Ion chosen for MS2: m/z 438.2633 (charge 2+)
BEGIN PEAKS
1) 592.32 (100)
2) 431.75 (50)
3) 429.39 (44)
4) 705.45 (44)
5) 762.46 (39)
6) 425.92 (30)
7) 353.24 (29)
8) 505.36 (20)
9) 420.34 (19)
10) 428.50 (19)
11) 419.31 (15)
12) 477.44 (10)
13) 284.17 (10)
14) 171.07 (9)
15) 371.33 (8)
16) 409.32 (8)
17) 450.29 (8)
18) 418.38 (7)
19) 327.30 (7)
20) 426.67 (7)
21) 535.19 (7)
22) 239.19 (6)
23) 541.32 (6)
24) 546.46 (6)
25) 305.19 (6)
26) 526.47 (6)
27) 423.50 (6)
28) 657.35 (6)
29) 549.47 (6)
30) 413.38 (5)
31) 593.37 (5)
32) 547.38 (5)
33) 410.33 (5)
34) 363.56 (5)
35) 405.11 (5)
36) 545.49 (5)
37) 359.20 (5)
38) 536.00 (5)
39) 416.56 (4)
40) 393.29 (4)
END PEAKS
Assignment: LGISSIASK (high, 99%)
Precursor error: -0.4 ppm; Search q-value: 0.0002; From protein: Regulatory protease, U62 family (CD630_28670, Q183V5); Precursor neutral mass: 874.512 Da; Stretches of unproven order: A7-K9
Peak assignments:
BEGIN PEAKS
1) 592.32 (100) y6
2) 431.75 (50) n/a
3) 429.39 (44) prec-18^2
4) 705.45 (44) y7
5) 762.46 (39) y8
6) 425.92 (30) n/a
7) 353.24 (29) b4-18 or y7^2
8) 505.36 (20) y5
9) 420.34 (19) n/a
10) 428.50 (19) n/a
11) 419.31 (15) n/a
12) 477.44 (10) n/a
13) 284.17 (10) b3
14) 171.07 (9) b2
15) 371.33 (8) b4
16) 409.32 (8) n/a
17) 450.29 (8) n/a
18) 418.38 (7) y4
19) 327.30 (7) n/a
20) 426.67 (7) n/a
21) 535.19 (7) n/a
22) 239.19 (6) n/a
23) 541.32 (6) n/a
24) 546.46 (6) n/a
25) 305.19 (6) y3
26) 526.47 (6) n/a
27) 423.50 (6) n/a
28) 657.35 (6) n/a
29) 549.47 (6) n/a
30) 413.38 (5) n/a
31) 593.37 (5) y6 13C
32) 547.38 (5) n/a
33) 410.33 (5) n/a
34) 363.56 (5) n/a
35) 405.11 (5) n/a
36) 545.49 (5) n/a
37) 359.20 (5) n/a
38) 536.00 (5) n/a
39) 416.56 (4) n/a
40) 393.29 (4) n/a
END PEAKS

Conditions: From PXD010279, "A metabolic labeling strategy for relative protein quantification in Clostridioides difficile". The sample under study is from Clostridioides difficile 630. Conditions of this sample: strain: 630Δerm; material: cells; extract: cytosolic protein fraction; medium: brain heart infusion (BHI) complex medium; time: late exponential phase; internal standard: 15N-labelled cells grown on 15N-CDCM. Cleavage enzyme: trypsin. Data were collected with CID fragmentation on LTQ Orbitrap Velos. Fragment m/z values are accurate only to about 0.5.